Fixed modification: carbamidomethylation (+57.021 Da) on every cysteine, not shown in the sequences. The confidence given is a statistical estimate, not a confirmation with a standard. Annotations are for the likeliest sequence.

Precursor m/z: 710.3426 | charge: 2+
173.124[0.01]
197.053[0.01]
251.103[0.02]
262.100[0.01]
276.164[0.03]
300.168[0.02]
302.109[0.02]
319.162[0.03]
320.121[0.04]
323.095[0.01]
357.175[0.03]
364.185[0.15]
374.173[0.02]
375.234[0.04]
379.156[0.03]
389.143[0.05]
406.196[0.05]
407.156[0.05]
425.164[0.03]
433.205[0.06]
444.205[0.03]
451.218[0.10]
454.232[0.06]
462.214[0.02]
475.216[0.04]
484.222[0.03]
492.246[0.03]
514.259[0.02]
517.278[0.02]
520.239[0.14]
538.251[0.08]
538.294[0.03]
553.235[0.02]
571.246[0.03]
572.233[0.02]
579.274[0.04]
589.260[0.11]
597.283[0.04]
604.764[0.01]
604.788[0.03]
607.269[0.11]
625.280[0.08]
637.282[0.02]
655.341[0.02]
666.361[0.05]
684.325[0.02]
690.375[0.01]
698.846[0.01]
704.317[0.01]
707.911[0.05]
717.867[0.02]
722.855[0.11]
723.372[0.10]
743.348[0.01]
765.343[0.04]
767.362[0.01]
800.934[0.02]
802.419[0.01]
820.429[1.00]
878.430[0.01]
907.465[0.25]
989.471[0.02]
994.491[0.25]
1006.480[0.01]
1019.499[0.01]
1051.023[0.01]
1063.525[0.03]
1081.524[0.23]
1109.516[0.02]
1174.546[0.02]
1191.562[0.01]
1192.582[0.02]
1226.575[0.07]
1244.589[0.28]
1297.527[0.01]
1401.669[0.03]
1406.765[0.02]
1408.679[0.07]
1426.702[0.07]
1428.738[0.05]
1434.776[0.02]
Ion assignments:
765.343 → y6
637.282 → y5
374.173 → y6-H2O++
1174.546 → y10-NH3
655.341 → b6
989.471 → y8-NH3
1109.516 → b10-NH3
878.430 → y7
1191.562 → y10
1006.480 → y8
Hits:
#1 EVGQQLQDDLM[Oxidation]K (good)
Mods: oxidation on M11 | Chemical formula: C58H98N16O23S | Theoretical neutral mass: 1418.6711 Da | Precursor error: -0.4 ppm | Explained intensity: 4% | Observed mass: 1418.671 Da | Stretches of unproven order: E1-V2, G3-Q4, D8-K12

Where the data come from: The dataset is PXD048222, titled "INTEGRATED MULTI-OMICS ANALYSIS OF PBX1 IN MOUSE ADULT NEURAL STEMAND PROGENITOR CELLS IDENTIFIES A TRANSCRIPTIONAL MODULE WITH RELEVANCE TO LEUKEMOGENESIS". Taxonomy: Mus musculus. Proteins were subjected to digestion with trypsin. The mass spectrometer was timsTOF Pro 2. Fragment m/z values are singly charged equivalents where a charge could be assigned, and as recorded otherwise.